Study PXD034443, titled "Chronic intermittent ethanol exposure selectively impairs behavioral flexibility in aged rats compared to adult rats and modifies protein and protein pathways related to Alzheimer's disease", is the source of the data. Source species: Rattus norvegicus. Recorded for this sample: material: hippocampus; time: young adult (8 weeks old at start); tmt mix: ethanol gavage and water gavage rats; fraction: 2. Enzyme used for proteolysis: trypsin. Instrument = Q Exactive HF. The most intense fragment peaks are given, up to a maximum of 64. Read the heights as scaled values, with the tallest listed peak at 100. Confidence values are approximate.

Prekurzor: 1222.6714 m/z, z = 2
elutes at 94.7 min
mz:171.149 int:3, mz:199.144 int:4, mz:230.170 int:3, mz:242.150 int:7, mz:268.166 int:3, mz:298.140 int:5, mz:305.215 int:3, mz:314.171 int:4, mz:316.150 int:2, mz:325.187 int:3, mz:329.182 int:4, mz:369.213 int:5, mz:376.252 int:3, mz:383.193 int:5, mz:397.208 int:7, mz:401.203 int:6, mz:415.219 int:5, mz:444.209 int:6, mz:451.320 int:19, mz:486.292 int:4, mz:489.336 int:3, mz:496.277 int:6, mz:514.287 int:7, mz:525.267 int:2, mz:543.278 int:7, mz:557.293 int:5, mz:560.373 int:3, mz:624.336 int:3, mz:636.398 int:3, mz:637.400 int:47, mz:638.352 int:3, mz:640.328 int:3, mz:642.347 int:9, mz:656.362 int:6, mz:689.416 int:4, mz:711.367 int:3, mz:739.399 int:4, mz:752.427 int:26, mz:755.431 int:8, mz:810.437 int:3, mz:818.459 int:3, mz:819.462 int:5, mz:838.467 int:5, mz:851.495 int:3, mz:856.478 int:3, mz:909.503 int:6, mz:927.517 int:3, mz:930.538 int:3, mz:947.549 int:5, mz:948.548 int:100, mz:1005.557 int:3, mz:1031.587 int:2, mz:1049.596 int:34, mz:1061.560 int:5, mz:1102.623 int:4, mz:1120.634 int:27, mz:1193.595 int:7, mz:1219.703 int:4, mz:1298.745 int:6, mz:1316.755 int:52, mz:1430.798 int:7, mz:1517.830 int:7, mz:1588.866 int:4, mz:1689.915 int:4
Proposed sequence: VVDSLQLTASNPVATPVDWK[TMTpro]
Certainty: confident, 99%
Other possibilities: n/a
Elemental formula: C104[13C]7H179N25[15N]2O34 | Monoisotopic mass: 2443.3283 Da | Precursor mass error: -0.0 ppm | Cleavages seen: 18 of 19 | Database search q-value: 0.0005 | Organism: Rattus norvegicus | Precursor neutral mass: 2443.328 Da
Assignments: a2 171.149, b2 199.144, int. LQ 242.150, int. PVA 268.166, int. DSL-H2O 298.140, whole tag 305.215, b3 314.171, int. DSL 316.150, int. SLQ 329.182, int. PVAT 369.213, b4-H2O 383.193, b4 401.203, int. VDSL 415.219, int. DSLQ 444.209, y1 451.320, a5 486.292, b5-H2O 496.277, b5 514.287, b6-H2O 624.336, y2 637.400, b6 642.347, y3 752.427, b7 755.431, b8-H2O 838.467, y4 851.495, b8 856.478, b9-H2O 909.503, b9 927.517, y5-H2O 930.538, y5 948.548, y6-H2O 1031.587, y6 1049.596, y7-H2O 1102.623, y7 1120.634, y8 1219.703, y9-H2O 1298.745, y9 1316.755, y10 1430.798, y11 1517.830, y12 1588.866, y13 1689.915